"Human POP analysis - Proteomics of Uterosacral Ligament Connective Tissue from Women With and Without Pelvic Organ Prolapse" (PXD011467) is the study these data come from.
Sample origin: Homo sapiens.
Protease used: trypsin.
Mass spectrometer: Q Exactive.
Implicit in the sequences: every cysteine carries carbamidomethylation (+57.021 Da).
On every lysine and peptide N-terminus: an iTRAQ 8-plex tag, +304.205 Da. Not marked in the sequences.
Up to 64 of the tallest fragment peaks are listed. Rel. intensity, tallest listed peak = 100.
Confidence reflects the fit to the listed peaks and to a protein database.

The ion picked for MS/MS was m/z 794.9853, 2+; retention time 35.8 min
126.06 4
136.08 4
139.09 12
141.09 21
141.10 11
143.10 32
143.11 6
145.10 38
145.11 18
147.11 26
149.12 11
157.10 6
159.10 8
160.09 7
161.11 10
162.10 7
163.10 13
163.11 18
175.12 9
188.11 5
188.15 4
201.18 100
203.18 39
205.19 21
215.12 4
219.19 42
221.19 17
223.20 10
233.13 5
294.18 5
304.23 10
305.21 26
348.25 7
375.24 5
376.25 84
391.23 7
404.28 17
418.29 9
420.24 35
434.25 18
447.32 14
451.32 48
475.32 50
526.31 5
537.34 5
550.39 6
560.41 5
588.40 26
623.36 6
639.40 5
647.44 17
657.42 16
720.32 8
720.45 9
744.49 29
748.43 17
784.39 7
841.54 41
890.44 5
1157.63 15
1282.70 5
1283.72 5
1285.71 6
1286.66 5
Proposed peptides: {"AVLCPPPVK": 0.99}
Mods: only the fixed ones
Calculated monoisotopic mass: 1587.9632 Da
Bond coverage: 8 of 8
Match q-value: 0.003
Residues the ladder does not order: none
Assignments:
126.06 4 ?
136.08 4 ?
139.09 12 ?
141.09 21 ?
141.10 11 ?
143.10 32 ?
143.11 6 ?
145.10 38 ?
145.11 18 ?
147.11 26 ?
149.12 11 ?
157.10 6 ?
159.10 8 ?
160.09 7 ?
161.11 10 ?
162.10 7 ?
163.10 13 ?
163.11 18 ?
175.12 9 ?
188.11 5 ?
188.15 4 ?
201.18 100 ?
203.18 39 ?
205.19 21 ?
215.12 4 ?
219.19 42 ?
221.19 17 ?
223.20 10 ?
233.13 5 ?
294.18 5 int PPV
304.23 10 ?
305.21 26 intact tag
348.25 7 a1
375.24 5 ?
376.25 84 b1
391.23 7 int PPPV
404.28 17 ?
418.29 9 ?
420.24 35 ?
434.25 18 ?
447.32 14 a2
451.32 48 y1
475.32 50 b2
526.31 5 ?
537.34 5 ?
550.39 6 y2
560.41 5 a3
588.40 26 b3
623.36 6 ?
639.40 5 ?
647.44 17 y3
657.42 16 ?
720.32 8 ?
720.45 9 ?
744.49 29 y4
748.43 17 b4
784.39 7 ?
841.54 41 y5
890.44 5 ?
1157.63 15 ?
1282.70 5 ?
1283.72 5 ?
1285.71 6 ?
1286.66 5 ?